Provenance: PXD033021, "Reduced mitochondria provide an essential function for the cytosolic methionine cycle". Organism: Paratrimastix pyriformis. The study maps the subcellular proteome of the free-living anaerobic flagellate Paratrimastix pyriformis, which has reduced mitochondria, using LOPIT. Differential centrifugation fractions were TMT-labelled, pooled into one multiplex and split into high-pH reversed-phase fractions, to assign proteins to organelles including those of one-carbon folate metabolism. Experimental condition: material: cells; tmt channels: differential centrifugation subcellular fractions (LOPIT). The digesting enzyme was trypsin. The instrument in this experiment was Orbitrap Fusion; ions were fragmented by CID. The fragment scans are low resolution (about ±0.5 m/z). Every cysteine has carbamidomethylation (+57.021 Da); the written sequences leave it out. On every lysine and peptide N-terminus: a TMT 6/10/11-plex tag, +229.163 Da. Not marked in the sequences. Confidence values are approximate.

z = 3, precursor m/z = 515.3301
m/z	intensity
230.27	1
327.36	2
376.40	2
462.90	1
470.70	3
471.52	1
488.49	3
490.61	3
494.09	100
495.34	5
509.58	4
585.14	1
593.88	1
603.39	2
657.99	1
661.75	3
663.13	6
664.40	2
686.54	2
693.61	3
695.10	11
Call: VRPVLM[Oxidation]LNK
Reliability: 0.90
Molecular formula: C64[13C]8H128N16[15N]2O16S; Calculated monoisotopic mass: 1542.9685 Da; Explained intensity: 6%; Backbone bonds with an ion: 2 of 8; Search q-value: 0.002; Order taken from the database: V1-M6, N8-K9
Fragment ions:
| m/z | ion |
|---|---|
| 490.61 | y2 |
| 509.58 | precursor-18^3+ |
| 603.39 | y3 |